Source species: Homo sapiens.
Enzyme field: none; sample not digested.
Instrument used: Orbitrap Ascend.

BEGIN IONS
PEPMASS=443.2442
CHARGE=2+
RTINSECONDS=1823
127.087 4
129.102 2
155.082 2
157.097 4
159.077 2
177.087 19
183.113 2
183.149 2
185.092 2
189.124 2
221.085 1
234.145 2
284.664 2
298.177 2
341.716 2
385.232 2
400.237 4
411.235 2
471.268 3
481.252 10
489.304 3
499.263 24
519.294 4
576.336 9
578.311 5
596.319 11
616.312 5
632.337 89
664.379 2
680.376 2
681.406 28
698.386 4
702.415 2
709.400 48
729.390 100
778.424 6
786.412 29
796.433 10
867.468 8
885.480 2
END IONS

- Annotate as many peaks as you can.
  157.097 int(SP-CO)
159.077 y2-H2O
177.087 y2
185.092 int(SP)
298.177 int(SPL)
471.268 a5
481.252 b5-H2O
499.263 b5
578.311 b6-H2O
596.319 b6
681.406 a7
709.400 b7
778.424 b8-H2O
796.433 b8
885.480 precursor

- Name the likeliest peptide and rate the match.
  #1 RPTGSPLSA - highly likely, 85%
#2 RGSPTPLSA - less likely, 15%

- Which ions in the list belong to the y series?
  y2.